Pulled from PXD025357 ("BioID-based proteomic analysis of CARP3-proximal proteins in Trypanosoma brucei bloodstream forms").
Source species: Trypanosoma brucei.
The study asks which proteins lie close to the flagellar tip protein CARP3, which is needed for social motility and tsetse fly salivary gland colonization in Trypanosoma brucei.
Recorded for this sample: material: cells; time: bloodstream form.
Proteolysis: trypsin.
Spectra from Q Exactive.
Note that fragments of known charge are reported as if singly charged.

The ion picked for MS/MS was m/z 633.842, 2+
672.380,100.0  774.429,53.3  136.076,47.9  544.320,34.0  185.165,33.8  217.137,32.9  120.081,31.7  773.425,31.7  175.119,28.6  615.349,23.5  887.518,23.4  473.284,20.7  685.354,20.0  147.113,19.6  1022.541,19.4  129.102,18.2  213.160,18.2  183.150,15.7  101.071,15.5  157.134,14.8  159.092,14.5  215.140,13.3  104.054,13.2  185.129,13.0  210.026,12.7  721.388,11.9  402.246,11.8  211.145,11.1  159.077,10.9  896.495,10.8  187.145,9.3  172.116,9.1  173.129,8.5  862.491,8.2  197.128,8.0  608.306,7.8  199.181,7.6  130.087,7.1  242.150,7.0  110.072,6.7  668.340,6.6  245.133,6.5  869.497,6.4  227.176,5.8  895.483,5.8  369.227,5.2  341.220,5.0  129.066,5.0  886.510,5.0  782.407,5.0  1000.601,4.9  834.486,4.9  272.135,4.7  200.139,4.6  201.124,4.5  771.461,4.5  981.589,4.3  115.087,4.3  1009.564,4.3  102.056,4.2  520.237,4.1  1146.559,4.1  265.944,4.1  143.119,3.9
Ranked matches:
  MLSTILAQFDK, probability 99%
Cleavages seen: 5 of 10
Fragment annotation: y1 147.113, y5 608.306, y6 721.388, y7 834.486, y9 1022.541, b2 245.133, y1-H2O 129.102, y1-NH3 130.087, y4-NH3 520.237, a2 217.137, immonium Q 101.071, immonium M 104.054, immonium F 120.081